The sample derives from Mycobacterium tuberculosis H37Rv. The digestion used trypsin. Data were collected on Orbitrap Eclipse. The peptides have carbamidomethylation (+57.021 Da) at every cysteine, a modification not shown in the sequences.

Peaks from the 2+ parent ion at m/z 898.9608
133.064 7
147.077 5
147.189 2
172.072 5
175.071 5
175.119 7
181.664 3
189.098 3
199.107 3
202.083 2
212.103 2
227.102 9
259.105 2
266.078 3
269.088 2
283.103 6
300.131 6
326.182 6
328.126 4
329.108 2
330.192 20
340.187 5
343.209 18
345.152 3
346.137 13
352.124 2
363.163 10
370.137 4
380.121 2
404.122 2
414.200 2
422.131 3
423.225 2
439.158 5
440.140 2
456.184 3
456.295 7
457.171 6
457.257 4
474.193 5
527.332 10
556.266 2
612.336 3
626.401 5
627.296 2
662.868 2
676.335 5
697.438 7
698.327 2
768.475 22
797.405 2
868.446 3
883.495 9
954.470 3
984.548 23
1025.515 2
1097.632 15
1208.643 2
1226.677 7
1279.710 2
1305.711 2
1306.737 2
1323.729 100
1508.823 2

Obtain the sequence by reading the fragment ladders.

Neutral mass 1795.907 Da (precursor m/z 898.9608, 2+).

Starting from water plus a proton (19.018), the y series reads from the C-terminus:
y1 175.119: +156.101 = R
y3 343.209: +168.090 = perhaps A + P (order unknown)
y4 456.295: +113.086 = L/I
y5 527.332: +71.037 = A
y6 626.401: +99.069 = V
y7 697.438: +71.037 = A
y8 768.475: +71.037 = A
y9 883.495: +115.020 = D
y10 984.548: +101.053 = T
y11 1097.632: +113.084 = L/I
y12 1226.677: +129.045 = E
y13 1323.729: +97.052 = P
y15 1508.823: +185.094 = perhaps A + N, or G + Q (order unknown)
Difference between MH+ and the last y ion: 288.09 = perhaps C(+57.02) + Q (order unknown)

From the N-terminus, the b series, with one proton (1.007) as its origin:
b2 175.071: +174.064 = perhaps S + S
b4 346.137: +171.066 = perhaps G + N (order unknown)
b5 474.193: +128.056 = Q

Across the two ladders, b 175.071 to the complement of y 1508.823: 114.03 = N
Across the two ladders, b 346.137 to the complement of y 1508.823: 57.04 = G

From these steps alone: <174.064>NGQPELTDAAVAL<168.090>R. Each L may be isoleucine.

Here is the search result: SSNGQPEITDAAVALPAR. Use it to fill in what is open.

174.064 Da is SS, whose residues add up to 174.064.
168.090 Da is PA, whose residues add up to 168.090.
Calculated mass 1795.906 Da; observed 1795.907 Da.

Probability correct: 99%
Fragment ions:
a2: 147.077
int. NG: 172.072
b2: 175.071
y1: 175.119
int. PE-CO: 199.107
int. SN: 202.083
int. PE: 227.102
int. SNG: 259.105
int. NGQ: 300.131
y3-NH3: 326.182
b4-H2O: 328.126
b4-NH3: 329.108
int. PEI: 340.187
y3: 343.209
b4: 346.137
b5-H2O: 456.184
y4: 456.295
b5-NH3: 457.171
b5: 474.193
y5: 527.332
int. PEITD: 556.266
y6: 626.401
int. PEITDA: 627.296
y7: 697.438
y8: 768.475
y9: 883.495
y10: 984.548
y11: 1097.632
y12: 1226.677
y13-H2O: 1305.711
y13: 1323.729
y15: 1508.823